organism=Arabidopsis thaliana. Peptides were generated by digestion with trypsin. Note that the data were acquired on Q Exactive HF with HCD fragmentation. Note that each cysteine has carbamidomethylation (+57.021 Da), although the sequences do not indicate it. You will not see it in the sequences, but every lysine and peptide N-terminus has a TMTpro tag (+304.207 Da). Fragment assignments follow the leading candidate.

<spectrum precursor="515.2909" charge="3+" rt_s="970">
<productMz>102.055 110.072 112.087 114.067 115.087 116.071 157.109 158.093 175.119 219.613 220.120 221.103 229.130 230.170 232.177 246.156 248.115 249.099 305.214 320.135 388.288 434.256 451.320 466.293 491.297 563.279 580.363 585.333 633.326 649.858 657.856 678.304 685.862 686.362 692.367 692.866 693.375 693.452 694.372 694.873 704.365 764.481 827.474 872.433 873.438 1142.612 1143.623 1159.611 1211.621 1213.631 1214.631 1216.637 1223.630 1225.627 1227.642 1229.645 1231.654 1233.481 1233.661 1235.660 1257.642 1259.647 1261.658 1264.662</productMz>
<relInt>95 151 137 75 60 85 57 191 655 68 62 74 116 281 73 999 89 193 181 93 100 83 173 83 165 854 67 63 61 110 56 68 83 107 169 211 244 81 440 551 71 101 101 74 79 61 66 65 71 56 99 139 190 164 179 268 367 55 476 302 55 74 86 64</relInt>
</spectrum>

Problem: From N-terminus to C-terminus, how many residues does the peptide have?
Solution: Its length is 8 residues.

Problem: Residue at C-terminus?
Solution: Arginine [R].

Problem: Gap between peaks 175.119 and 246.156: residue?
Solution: A residue mass of 71.037, that of alanine (A), matches the observed gap of 71.037.

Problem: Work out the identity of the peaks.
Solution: 246.156 is y2 | 563.279 is y5 | 175.119 is y1 | 158.093 is y1-NH3 | 305.214 is intact tag | 491.297 is b3²⁺ | 112.087 is Imm-R-NH3 | 229.130 is y2-NH3 | 649.858 is b6²⁺ | 102.055 is Imm-E | 434.256 is b1 | 678.304 is y6 | 585.333 is b5²⁺ | 157.109 is y1-H2O

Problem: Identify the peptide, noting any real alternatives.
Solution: EKDSTEAR
P(correct): 99%

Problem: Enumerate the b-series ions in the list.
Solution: b1, b3, b5 and b6.

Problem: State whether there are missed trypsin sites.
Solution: The chain stayed uncut after K2, which makes 1.

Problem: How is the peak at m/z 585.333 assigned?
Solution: For m/z 585.333, the assignment is b5²⁺: the first 5 residues (EKDST), charge 2+.